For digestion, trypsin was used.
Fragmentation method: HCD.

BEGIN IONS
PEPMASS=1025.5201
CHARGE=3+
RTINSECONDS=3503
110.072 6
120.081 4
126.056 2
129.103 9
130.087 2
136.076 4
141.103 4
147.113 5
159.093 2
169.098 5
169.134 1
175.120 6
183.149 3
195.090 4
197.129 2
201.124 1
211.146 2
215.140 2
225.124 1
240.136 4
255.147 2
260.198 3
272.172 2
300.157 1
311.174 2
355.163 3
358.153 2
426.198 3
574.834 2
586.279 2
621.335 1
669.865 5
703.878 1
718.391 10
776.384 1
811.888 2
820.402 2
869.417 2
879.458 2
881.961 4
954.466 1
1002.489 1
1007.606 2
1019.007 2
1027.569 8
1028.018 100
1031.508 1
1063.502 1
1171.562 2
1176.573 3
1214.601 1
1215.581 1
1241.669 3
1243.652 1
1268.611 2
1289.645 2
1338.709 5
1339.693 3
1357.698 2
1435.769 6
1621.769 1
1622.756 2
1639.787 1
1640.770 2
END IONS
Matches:
  APAADIEDEIKDEKNPPPLDEDDIALLK [0.90]
Molecular formula: C134H216N32O50
Calculated mass: 3073.5343 Da
Cleavages seen: 10 of 27
Precursor neutral mass: 3073.538 Da
Assignments: 129.103 y1-H2O, 130.087 y1-NH3, 141.103 a2, 147.113 y1, 169.098 b2, 240.136 b3, 260.198 y2, 300.157 int ADI, 311.174 b4, 355.163 int PAAD, 426.198 b5, 621.335 y11^2, 669.865 y12^2, 718.391 y13^2, 811.888 b15-NH3^2, 820.402 b15^2, 1241.669 y11, 1268.611 b12, 1338.709 y12, 1435.769 y13, 1621.769 b15-H2O, 1622.756 b15-NH3, 1639.787 b15